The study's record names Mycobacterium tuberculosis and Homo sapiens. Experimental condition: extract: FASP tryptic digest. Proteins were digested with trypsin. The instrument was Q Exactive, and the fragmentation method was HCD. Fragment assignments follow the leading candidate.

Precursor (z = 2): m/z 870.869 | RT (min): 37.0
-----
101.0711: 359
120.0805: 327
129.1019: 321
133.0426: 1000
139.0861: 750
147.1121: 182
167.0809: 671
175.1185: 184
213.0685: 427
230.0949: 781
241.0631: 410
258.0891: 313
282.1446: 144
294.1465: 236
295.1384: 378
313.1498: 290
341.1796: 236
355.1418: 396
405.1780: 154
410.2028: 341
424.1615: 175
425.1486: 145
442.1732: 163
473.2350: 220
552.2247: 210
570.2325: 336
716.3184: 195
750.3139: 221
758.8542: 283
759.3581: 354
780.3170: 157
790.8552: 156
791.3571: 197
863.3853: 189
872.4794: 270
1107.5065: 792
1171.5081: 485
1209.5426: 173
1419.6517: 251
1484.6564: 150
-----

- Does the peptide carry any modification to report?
  Yes, the peptide has carbamidomethylation on C1 and oxidation on M13.

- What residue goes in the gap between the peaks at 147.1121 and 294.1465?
  A gap of 147.0344 fits methionine (M) with oxidation, residue mass 147.0354.

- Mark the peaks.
  - 101.0711: imm Q
- 120.0805: imm F
- 129.1019: y1-H2O
- 133.0426: a1
- 147.1121: y1
- 230.0949: a2
- 258.0891: b2
- 282.1446: internal PPS
- 294.1465: y2
- 295.1384: internal PSQ-H2O
- 313.1498: internal PSQ
- 355.1418: b3
- 405.1780: y3-NH3
- 410.2028: internal PPSQ
- 424.1615: b4-H2O
- 442.1732: b4
- 473.2350: y4-CH4SO
- 552.2247: b5-H2O
- 570.2325: b5
- 716.3184: y6-CH4SO
- 758.8542: y13-CH4SO++
- 759.3581: y13-CH4SO++ isotope
- 780.3170: y6
- 790.8552: y13++
- 791.3571: y13++ isotope
- 863.3853: y7-CH4SO
- 1107.5065: y9-CH4SO
- 1171.5081: y9
- 1419.6517: y12-CH4SO

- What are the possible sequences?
  #1 C[Carbamidomethyl]PPSQPFFNEDQM[Oxidation]K: 99%

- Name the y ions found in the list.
  y1, y2, y6, y9 and y13.

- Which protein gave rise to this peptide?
  Mucin-5B (MUC5B, Q9HC84, Homo sapiens), residues 1200 to 1213.